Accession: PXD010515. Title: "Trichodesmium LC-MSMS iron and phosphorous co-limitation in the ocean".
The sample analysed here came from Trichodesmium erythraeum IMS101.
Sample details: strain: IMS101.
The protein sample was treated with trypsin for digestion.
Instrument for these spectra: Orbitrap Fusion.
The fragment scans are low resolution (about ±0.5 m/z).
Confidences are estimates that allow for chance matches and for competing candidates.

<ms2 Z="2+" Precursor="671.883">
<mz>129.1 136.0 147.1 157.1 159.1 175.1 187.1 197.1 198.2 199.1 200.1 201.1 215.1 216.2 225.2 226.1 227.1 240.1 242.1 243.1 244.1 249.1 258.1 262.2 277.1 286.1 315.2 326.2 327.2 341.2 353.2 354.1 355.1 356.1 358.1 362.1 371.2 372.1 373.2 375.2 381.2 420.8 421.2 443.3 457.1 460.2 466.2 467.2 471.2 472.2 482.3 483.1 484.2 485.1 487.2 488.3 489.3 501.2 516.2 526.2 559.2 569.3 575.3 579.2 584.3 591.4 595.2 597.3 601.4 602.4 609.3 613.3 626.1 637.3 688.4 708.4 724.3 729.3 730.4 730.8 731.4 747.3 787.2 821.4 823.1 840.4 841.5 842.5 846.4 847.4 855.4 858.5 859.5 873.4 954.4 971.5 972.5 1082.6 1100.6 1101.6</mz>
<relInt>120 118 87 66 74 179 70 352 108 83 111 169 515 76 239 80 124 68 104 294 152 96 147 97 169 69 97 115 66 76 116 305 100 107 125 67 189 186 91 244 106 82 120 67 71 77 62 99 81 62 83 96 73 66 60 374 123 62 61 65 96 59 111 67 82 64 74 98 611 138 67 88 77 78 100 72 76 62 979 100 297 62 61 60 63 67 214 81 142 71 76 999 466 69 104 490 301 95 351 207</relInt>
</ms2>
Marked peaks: 157.1 [y1-H2O]; 175.1 [y1]; 215.1 [a2]; 225.2 [b2-H2O]; 243.1 [b2]; 262.2 [y2]; 354.1 [b3-H2O]; 355.1 [b3-H2O 13C]; 372.1 [b3]; 375.2 [y3]; 467.2 [b4-H2O]; 471.2 [y4-NH3]; 488.3 [y4]; 489.3 [y4 13C]; 595.2 [b5-H2O]; 601.4 [y5]; 602.4 [y5 13C]; 613.3 [b5]; 724.3 [b6-H2O]; 730.4 [y6]; 840.4 [y7-H2O]; 841.5 [y7-NH3]; 842.5 [y7-NH3 13C]; 855.4 [b7]; 858.5 [y7]; 859.5 [y7 13C]; 971.5 [y8]; 972.5 [y8 13C]; 1082.6 [y9-H2O]; 1100.6 [y9]; 1101.6 [y9 13C]
Putative peptide: ELELQEIILSR
Reliability: 0.99
Other candidates: none
PTMs: none
Calculated mass: 1341.7504 Da
Intensity explained: 55%
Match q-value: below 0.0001
From protein: DUF3038 domain-containing protein (Tery_0436, Q119C9)
Protein positions: 60-70
Precursor neutral mass: 1341.751 Da
Stretches of unproven order: E1-L2